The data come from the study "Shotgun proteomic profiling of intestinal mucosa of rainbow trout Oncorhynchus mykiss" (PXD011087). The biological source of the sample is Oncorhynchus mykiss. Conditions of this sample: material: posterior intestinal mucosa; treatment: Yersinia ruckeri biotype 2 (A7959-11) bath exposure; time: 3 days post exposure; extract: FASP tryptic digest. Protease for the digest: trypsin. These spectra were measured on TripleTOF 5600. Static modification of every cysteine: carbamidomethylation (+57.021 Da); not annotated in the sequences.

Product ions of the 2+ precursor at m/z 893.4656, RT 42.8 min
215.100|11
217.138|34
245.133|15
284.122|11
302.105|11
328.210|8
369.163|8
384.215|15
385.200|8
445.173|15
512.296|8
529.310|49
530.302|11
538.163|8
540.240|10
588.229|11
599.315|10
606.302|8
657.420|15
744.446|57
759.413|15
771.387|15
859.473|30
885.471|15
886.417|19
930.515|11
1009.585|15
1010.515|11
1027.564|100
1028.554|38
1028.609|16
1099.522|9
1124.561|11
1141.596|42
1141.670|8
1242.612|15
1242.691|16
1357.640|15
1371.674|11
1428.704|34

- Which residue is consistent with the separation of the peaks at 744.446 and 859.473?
  Gap of 115.027 observed, consistent with residue mass 115.027 for aspartate (D).

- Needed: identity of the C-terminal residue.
  R, arginine.

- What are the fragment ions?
  y5 529.310
y7 +SK 744.446
y8 +D 859.473
y9 +A 930.515
y10 +P 1027.564
y11 +N 1141.596
y13 +ET 1371.674
y14 +G 1428.704
y15^2+ +L 771.387
b2 +LM 245.133
y10-NH3 1010.515
y11-NH3 1124.561
a2 217.138

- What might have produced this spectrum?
    LMLGETNPADSKPGSIR, secure

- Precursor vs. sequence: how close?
  Theoretical m/z = 893.4618, thus error = +4.2 ppm.